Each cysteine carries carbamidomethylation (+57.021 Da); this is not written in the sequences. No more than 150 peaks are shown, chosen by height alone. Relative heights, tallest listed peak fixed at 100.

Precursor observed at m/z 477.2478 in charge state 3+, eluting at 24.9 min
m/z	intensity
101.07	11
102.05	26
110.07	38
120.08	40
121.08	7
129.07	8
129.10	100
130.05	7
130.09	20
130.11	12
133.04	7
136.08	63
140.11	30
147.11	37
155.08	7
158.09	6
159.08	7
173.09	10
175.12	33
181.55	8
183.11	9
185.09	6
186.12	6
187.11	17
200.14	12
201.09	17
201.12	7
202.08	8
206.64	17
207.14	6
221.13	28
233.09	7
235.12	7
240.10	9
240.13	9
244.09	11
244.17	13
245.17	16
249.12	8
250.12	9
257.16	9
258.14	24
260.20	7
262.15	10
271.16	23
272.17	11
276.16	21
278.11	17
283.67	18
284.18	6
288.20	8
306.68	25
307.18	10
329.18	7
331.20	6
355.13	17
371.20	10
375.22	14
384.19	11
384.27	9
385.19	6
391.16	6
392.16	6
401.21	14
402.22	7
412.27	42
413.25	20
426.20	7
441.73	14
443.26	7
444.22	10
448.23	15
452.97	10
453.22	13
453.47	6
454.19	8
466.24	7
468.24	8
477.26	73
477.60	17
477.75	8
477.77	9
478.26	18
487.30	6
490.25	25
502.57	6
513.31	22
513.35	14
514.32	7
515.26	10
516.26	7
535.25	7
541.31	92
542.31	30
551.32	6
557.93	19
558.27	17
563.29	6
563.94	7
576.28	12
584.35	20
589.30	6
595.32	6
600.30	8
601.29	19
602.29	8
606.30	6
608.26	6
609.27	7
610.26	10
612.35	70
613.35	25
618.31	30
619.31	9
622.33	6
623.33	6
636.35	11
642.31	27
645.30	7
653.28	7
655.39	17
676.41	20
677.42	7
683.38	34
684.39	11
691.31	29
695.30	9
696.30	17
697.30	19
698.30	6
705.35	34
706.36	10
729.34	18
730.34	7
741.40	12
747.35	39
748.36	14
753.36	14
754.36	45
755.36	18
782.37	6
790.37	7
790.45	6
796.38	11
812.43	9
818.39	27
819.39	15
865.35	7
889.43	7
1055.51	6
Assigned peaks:
y1	147.11
y2	276.16
y3	375.22
y4	490.25
y5	618.31
y6	747.35
y7	818.39
y8	889.43
b3	412.27
b3++	206.64
b4	541.31
b4++	271.16
b5	612.35
b5++	306.68
b6	683.38
b7	812.43
b9	1055.51
b11++	642.31
y1-H2O	129.10
y1-NH3	130.09
y2-H2O	258.14
y5-H2O	600.30
y5-NH3	601.29
y6-H2O	729.34
b4-H2O++	262.15
b5-NH3	595.32
a3	384.27
a4	513.31
a5	584.35
a6	655.39
Q immonium	101.07
E immonium	102.05
y1-H2O isotope	130.11
b3++ isotope	207.14
b5++ isotope	307.18
a4 isotope	514.32
b4 isotope	542.31
y5-NH3 isotope	602.29
b5 isotope	613.35
y5 isotope	619.31
b6 isotope	684.39
y6-H2O isotope	730.34
y6 isotope	748.36
y7 isotope	819.39
Likeliest peptide: RAK[Propionyl]EAAEQDVEK [fairly confident]
Mods: propionylation on K3 | Calculated monoisotopic mass: 1428.7209 Da | Matched intensity: 43% | Backbone bonds with an ion: 9 of 11 | Protein: Large ribosomal subunit protein eL13 (RPL13, P26373) | Taxon: Homo sapiens

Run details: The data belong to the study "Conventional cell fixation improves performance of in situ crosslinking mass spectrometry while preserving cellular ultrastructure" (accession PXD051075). Species listed for the study: Escherichia coli and Homo sapiens. The proteins had been digested by trypsin. Instrument = Orbitrap Eclipse; fragmentation = HCD.